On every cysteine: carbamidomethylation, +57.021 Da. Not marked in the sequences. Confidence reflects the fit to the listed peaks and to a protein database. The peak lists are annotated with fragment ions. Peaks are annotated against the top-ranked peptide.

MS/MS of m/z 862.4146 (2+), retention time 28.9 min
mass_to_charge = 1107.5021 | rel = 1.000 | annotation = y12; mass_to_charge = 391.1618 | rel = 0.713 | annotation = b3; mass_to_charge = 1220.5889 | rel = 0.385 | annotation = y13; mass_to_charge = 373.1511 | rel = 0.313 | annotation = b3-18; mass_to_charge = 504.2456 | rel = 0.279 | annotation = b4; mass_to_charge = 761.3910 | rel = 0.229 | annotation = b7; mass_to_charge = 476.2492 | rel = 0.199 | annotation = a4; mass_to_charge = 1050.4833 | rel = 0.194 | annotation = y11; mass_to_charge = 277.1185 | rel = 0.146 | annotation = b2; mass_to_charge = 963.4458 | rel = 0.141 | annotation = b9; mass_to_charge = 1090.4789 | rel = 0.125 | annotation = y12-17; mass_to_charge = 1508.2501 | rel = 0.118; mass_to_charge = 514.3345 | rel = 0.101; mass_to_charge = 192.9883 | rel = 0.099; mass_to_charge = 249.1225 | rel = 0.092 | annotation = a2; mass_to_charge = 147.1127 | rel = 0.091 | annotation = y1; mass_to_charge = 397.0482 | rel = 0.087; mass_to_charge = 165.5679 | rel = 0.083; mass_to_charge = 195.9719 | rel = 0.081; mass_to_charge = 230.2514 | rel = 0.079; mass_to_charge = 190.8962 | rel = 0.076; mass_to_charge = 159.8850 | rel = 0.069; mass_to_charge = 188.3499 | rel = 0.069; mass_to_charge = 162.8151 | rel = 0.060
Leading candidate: [Delta:H(2)C(2)]-YSNLIGSSDGATGDRGK, 85%
Calculated mass: 1722.8173 Da
Matched intensity: 81%
Backbone bonds with an ion: 8 of 16
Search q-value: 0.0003
Protein match: Candidate pectin or pectate lyase Polysaccharide lyase family 1 (Fjoh_2566, A5FGT3)
Protein's organism: Flavobacterium johnsoniae
Residues whose order the peaks leave open: Y1-S2, S8-D9, G10-G16

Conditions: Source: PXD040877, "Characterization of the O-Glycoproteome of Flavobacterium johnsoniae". The sample derives from Flavobacterium johnsoniae UW101. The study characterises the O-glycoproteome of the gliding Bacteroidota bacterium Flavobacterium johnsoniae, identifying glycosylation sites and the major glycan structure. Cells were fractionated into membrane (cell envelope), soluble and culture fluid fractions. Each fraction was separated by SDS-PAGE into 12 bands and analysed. Recorded for this sample: strain: UW101; extract: SDS-PAGE gel bands, trypsin digest. Proteins were cut into peptides with trypsin. Instrument: Orbitrap Fusion Lumos.